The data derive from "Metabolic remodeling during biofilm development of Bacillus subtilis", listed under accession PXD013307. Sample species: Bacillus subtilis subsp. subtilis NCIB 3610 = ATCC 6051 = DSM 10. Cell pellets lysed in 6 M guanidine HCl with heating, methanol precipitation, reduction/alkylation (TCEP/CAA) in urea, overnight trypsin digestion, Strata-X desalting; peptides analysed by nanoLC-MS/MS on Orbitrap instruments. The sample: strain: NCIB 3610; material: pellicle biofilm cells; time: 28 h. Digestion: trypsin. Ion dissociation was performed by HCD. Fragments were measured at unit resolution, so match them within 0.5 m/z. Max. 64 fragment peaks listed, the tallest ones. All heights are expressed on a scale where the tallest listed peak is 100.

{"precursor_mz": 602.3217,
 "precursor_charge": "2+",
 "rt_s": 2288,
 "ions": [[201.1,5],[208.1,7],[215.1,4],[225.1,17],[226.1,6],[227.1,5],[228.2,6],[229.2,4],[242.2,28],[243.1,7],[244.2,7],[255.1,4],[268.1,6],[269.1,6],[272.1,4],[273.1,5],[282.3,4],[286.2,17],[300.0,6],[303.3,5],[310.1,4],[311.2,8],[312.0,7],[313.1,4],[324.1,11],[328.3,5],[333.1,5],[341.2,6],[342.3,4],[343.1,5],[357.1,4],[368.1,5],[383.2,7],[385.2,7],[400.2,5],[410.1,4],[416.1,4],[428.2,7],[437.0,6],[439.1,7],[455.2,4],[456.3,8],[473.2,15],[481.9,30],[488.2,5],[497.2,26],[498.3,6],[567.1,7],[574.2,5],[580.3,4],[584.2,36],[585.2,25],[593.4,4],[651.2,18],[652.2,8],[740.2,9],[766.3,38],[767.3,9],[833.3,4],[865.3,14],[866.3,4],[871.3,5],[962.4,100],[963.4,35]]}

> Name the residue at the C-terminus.
The residue is glutamate (E).

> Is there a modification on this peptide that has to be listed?
No modifications to list.

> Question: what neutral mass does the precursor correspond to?
By the relation M = (m/z − 1.00728) × 2, M is 1202.629 Da.

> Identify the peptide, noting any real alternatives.
LQPVDALRYE
Assignment confidence: 0.99

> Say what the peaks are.
b2-NH3 225.1, b2 242.2, a4 410.1, y8++ 481.9, y4 580.3, y5 651.2, y5 iso1 652.2, y6 766.3, y6 iso1 767.3, y7 865.3, y7 iso1 866.3, y8 962.4, y8 iso1 963.4

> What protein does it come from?
Uncharacterized ABC transporter permease YvrN (yvrN, P46324), residues 400 to 409.